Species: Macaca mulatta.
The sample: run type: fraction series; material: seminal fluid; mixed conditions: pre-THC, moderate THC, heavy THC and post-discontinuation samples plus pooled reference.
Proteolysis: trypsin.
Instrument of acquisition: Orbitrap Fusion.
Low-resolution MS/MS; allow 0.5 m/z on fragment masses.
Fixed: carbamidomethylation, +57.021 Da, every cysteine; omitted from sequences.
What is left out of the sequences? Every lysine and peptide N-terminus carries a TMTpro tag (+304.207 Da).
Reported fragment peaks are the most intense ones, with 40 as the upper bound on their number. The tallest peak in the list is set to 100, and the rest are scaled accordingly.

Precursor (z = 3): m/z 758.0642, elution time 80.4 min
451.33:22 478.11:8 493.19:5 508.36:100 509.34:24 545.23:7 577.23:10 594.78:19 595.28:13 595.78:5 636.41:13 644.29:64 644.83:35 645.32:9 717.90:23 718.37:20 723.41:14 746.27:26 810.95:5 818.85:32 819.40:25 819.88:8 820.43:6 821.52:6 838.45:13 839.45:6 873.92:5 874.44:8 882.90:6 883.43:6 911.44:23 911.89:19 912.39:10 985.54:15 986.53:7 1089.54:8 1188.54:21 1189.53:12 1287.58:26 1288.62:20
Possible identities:
1) YQYNTDVVFDSQGK (firm)
Mods: only the fixed ones; Formula: C90[13C]14H156N20[15N]4O32; Calculated monoisotopic mass: 2271.1669 Da; Mass error: +1.7 ppm; Matched intensity: 69%; Bond coverage: 8 of 13; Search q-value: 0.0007; Residues the ladder does not order: Y1-D6
Ions assigned: 508.36 [y2], 644.29 [b8^2], 818.85 [b11^2], 1287.58 [b8], 509.34 [y2+i], 717.90 [b9^2], 911.44 [b13^2], 451.33 [y1], 1188.54 [b7], 1288.62 [b8+i], 594.78 [b7^2], 985.54 [y6], 723.41 [y4], 636.41 [y3], 838.45 [y5], 1189.53 [b7+i], 1089.54 [b6], 986.53 [y6+i], 545.23 [b6^2], 882.90 [b12^2], 839.45 [y5+i], 493.19 [y6^2], 873.92 [b12-18^2]